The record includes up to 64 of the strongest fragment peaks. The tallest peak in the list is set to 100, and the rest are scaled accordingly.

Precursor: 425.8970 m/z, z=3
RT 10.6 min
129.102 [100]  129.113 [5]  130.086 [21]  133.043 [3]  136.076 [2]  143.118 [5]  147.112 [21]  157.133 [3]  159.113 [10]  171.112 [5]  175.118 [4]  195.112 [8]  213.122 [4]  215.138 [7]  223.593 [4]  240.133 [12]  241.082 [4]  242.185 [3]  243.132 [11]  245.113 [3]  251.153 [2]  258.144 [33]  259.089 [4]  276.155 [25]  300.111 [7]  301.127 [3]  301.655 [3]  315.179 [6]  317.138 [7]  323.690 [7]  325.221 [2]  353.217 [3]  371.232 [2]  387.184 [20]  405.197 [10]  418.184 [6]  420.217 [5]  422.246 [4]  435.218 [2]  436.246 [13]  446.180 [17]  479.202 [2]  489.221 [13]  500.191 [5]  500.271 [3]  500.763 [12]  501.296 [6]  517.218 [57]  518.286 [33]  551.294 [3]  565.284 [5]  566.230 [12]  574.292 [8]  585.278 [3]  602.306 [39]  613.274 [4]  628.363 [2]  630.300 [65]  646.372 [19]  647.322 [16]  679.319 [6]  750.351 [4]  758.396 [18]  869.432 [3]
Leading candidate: C[Carbamidomethyl]REALKLEEK - 0.99
Modifications: carbamidomethylation on C1; Theoretical neutral mass: 1274.6653 Da; Intensity explained: 81%; Backbone bonds with an ion: 8 of 9; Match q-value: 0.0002; Protein match: Complement C3 (C3, P01024)
Explained peaks:
m/z 147.11: y1
m/z 276.16: y2
m/z 405.20: y3
m/z 518.29: y4
m/z 646.37: y5
m/z 323.69: y5^2
m/z 317.14: b2
m/z 446.18: b3
m/z 223.59: b3^2
m/z 517.22: b4
m/z 630.30: b5
m/z 758.40: b6
m/z 436.25: b7^2
m/z 500.76: b8^2
m/z 565.28: b9^2
m/z 129.10: y1-18
m/z 130.09: y1-17
m/z 258.14: y2-18
m/z 387.18: y3-18
m/z 500.27: y4-18
m/z 628.36: y5-18
m/z 315.18: y5-17^2
m/z 371.23: y6-18^2
m/z 300.11: b2-17
m/z 500.19: b4-17
m/z 613.27: b5-17
m/z 133.04: a1
m/z 418.18: a3
m/z 489.22: a4
m/z 602.31: a5
m/z 420.22: precursor-17^3
m/z 215.14: int(LE-28)
m/z 241.08: int(EE-18)
m/z 242.19: int(LK)
m/z 243.13: int(LE)
m/z 259.09: int(EE)
m/z 129.11: imm R

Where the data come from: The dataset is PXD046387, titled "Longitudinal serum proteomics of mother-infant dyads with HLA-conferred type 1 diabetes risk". This sample is of Homo sapiens origin. Sample details: material: serum; clinical group: HLA-conferred type 1 diabetes risk; time: time of delivery. Digestion enzyme: trypsin. Setup: Q Exactive HF, HCD.